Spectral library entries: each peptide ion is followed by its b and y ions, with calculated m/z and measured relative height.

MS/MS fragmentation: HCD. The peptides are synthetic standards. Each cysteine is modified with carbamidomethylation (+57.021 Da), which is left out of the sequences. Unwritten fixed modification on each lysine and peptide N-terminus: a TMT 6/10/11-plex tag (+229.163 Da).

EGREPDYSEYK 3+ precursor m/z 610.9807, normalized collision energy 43
• 286.671 — 46 [b3^2]
• 351.193 — 16 [b4^2]
• 359.213 — 19 [b1]
• 376.276 — 51 [y1]
• 399.719 — 7 [b5^2]
• 416.234 — 11 [b2]
• 457.232 — 100 [b6^2]
• 517.256 — 2 [y6^2]
• 538.764 — 4 [b7^2]
• 539.339 — 49 [y2]
• 572.335 — 5 [b3]
• 582.280 — 5 [b8^2]
• 646.801 — 10 [b9^2]
• 668.382 — 15 [y3]
• 701.378 — 3 [b4]
• 728.333 — 2 [b10^2]
• 736.865 — 6 [y10^2]
• 755.414 — 19 [y4]
• 798.431 — 1 [b5]
• 913.458 — 9 [b6]
• 918.477 — 17 [y5]
• 1033.504 — 3 [y6]
• 1130.557 — 6 [y7]
• 1163.553 — 1 [b8]
• 1292.596 — 2 [b9]

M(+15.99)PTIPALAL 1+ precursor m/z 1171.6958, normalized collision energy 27
• 377.206 — 23 [b1]
• 484.313 — 12 [y5]
• 575.306 — 11 [b3]
• 597.397 — 2 [y6]
• 688.390 — 100 [b4]
• 785.443 — 1 [b5]
• 795.497 — 18 [y8]
• 856.480 — 8 [b6]
• 969.564 — 16 [b7]
• 1040.601 — 14 [b8]

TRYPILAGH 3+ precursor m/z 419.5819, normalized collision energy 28
• 156.077 — 39 [y1]
• 213.098 — 9 [y2]
• 244.163 — 8 [b2^2]
• 284.135 — 4 [y3]
• 304.182 — 2 [y6^2]
• 325.695 — 3 [b3^2]
• 374.221 — 2 [b4^2]
• 397.219 — 7 [y4]
• 430.763 — 9 [b5^2]
• 487.305 — 21 [b6^2]
• 510.303 — 2 [y5]
• 522.824 — 28 [b7^2]
• 551.335 — 100 [b8^2]
• 607.356 — 4 [y6]
• 770.420 — 1 [y7]
• 860.519 — 4 [b5]
• 973.603 — 2 [b6]

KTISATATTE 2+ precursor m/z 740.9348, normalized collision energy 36
• 148.060 — 12 [y1]
• 249.108 — 36 [y2]
• 350.156 — 5 [y3]
• 480.318 — 44 [b5^2]
• 530.842 — 100 [b6^2]
• 566.361 — 89 [b7^2]
• 587.428 — 4 [b1]
• 616.884 — 67 [b8^2]
• 667.408 — 12 [b9^2]
• 688.476 — 8 [b2]
• 801.560 — 8 [b3]
• 888.592 — 8 [b4]
• 959.629 — 12 [b5]
• 1060.677 — 13 [b6]
• 1131.714 — 11 [b7]

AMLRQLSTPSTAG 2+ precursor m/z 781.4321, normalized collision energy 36
• 147.076 — 19 [y2]
• 248.124 — 26 [y3]
• 301.207 — 43 [b1]
• 335.156 — 9 [y4]
• 471.791 — 18 [b6^2]
• 515.307 — 31 [b7^2]
• 533.257 — 9 [y6]
• 545.332 — 26 [b3]
• 565.831 — 71 [b8^2]
• 614.358 — 16 [b9^2]
• 631.332 — 3 [y12^2]
• 657.874 — 92 [b10^2]
• 701.433 — 19 [b4]
• 708.398 — 100 [b11^2]
• 743.916 — 53 [b12^2]
• 829.492 — 6 [b5]
• 942.576 — 11 [b6]
• 1017.532 — 8 [y10]
• 1029.608 — 16 [b7]
• 1130.655 — 54 [b8]
• 1261.657 — 21 [y12]
• 1314.740 — 12 [b10]

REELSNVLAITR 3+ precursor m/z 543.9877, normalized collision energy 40
• 175.119 — 55 [y1]
• 193.639 — 8 [b1^2]
• 258.161 — 11 [b2^2]
• 276.167 — 13 [y2]
• 322.682 — 49 [b3^2]
• 379.224 — 7 [b4^2]
• 386.271 — 3 [b1]
• 389.251 — 22 [y3]
• 422.740 — 18 [b5^2]
• 460.288 — 80 [y4]
• 479.761 — 100 [b6^2]
• 529.296 — 59 [b7^2]
• 573.372 — 82 [y5]
• 585.838 — 38 [b8^2]
• 621.356 — 27 [b9^2]
• 644.357 — 8 [b3]
• 672.440 — 21 [y6]
• 677.898 — 2 [b10^2]
• 728.422 — 6 [b11^2]
• 757.441 — 5 [b4]
• 786.483 — 15 [y7]
• 844.473 — 8 [b5]
• 873.515 — 17 [y8]
• 958.516 — 44 [b6]
• 986.599 — 9 [y9]
• 1057.584 — 12 [b7]
• 1115.642 — 4 [y10]
• 1170.668 — 3 [b8]
• 1241.705 — 4 [b9]
• 1244.684 — 3 [y11]

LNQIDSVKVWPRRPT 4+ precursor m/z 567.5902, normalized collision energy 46
• 120.066 — 1 [y1]
• 217.118 — 17 [y2]
• 313.690 — 5 [y5^2]
• 343.254 — 79 [b1]
• 373.219 — 12 [y3]
• 406.730 — 2 [y6^2]
• 456.621 — 1 [y9^3]
• 457.297 — 100 [b2]
• 485.631 — 18 [y10^3]
• 529.320 — 1 [y4]
• 561.668 — 1 [y12^3]
• 585.356 — 71 [b3]
• 626.373 — 12 [y5]
• 632.380 — 2 [b12^3]
• 634.893 — 2 [y8^2]
• 642.369 — 4 [y14^3]
• 678.916 — 8 [b8^2]
• 684.427 — 3 [y9^2]
• 698.440 — 8 [b4]
• 727.943 — 9 [y10^2]
• 728.450 — 8 [b9^2]
• 785.457 — 5 [y11^2]
• 812.453 — 3 [y6]
• 813.467 — 20 [b5]
• 841.999 — 2 [y12^2]
• 900.499 — 8 [b6]
• 911.521 — 2 [y7]
• 948.067 — 1 [b12^2]
• 999.567 — 4 [b7]

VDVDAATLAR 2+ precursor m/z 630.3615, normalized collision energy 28
• 175.119 — 50 [y1]
• 444.266 — 50 [b2]
• 602.362 — 100 [y6]
• 658.361 — 100 [b4]